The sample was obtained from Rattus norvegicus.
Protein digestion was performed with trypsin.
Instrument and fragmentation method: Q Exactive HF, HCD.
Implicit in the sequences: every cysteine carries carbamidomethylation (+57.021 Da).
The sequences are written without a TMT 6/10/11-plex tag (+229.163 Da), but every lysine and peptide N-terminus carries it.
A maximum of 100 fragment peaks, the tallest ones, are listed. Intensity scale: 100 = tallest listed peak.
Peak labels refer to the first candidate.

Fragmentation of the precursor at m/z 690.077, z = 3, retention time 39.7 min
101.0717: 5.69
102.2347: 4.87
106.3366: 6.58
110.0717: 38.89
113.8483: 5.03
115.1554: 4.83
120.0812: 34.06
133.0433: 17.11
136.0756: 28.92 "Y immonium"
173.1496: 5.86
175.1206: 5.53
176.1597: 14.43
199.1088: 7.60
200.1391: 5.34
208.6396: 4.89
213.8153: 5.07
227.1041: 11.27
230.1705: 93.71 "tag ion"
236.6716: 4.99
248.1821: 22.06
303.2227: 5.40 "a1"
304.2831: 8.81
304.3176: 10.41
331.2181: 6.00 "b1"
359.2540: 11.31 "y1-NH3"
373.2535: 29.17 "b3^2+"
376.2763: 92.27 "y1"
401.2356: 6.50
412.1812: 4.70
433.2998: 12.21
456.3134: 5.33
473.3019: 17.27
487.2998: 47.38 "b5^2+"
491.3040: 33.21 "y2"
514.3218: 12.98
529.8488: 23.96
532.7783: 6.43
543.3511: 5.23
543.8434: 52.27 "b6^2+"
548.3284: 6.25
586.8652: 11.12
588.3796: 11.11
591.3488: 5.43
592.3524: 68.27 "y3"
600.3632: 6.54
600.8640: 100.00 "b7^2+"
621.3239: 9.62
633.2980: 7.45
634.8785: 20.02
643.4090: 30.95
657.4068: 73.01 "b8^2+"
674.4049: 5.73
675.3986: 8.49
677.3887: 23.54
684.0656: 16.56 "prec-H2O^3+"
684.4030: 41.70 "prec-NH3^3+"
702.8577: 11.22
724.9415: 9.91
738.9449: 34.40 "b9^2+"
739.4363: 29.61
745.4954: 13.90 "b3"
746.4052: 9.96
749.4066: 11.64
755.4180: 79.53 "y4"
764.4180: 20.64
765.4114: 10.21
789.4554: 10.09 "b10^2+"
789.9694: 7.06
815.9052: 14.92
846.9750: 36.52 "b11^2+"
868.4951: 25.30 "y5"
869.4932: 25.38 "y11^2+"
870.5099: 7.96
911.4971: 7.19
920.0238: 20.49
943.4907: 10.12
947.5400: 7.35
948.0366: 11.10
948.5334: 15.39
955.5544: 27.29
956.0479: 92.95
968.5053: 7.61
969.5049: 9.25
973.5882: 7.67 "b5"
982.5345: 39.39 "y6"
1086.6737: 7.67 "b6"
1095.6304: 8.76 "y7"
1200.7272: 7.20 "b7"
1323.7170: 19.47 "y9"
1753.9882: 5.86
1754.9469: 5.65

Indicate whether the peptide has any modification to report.
None.

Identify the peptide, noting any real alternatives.
- TGKPMINLYTDK (confidence 0.99)
Likely also present: GNLYSFGCPEYGQLGHNSDGK (4+), giving b2 401.2356, y2 433.2998, b3 514.3218, y3 548.3284, b5 764.4180, b7 968.5053